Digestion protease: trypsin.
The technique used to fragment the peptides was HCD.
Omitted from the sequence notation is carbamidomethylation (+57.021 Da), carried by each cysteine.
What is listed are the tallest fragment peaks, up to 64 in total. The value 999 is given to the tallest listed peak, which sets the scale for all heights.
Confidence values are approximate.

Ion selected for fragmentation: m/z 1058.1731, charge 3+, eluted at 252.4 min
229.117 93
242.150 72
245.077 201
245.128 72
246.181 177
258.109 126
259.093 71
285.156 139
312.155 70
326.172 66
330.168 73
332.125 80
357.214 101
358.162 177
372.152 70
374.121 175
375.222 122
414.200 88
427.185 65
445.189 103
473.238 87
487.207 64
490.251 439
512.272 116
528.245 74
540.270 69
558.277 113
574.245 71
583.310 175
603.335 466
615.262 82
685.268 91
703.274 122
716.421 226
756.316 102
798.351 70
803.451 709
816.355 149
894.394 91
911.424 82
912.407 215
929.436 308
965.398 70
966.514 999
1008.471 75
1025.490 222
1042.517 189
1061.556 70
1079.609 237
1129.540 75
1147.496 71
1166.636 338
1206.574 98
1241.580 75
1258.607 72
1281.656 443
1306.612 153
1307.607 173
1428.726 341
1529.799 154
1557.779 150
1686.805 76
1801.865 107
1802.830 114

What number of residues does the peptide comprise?
28 residues in total.

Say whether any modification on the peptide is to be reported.
The answer is no.

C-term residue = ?
Lysine (K).

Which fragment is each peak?
y2 +VK 246.181, y3 +E 375.222, y4 +D 490.251, y5 +L 603.335, y6 +I 716.421, y7 +S 803.451, y8 +Y 966.514, y9 +L 1079.609, y10 +S 1166.636, y11 +D 1281.656, y12 +F 1428.726, y13 +E 1557.779, y14 +E 1686.805, y15 +D 1801.865, b3 +GVQ 285.156, b4 +E 414.200, b5 +N 528.245, b6 +S 615.262, b8 +SN 816.355, b9 +I 929.436, b10 +L 1042.517, b11 +S 1129.540, b12 +E 1258.607, y3-H2O 357.214, b7-NH3 685.268, b8-H2O 798.351, b9-H2O 911.424, b9-NH3 912.407, b10-NH3 1025.490, b12-NH3 1241.580, int(LD) 229.117, int(DE) 245.077, int(QE) 258.109, int(EE) 259.093, int(LSE-H2O) 312.155, int(LSE) 330.168, int(ELD) 358.162, int(QEN) 372.152, int(DEE) 374.121, int(ELDE) 487.207

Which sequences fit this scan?
GVQENSSNILSELDEEFDSLYSILDEVK (0.99)

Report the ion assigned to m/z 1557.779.
The signal at m/z 1557.779 corresponds to y13, namely the last 13 residues (EFDSLYSILDEVK), charge 1+.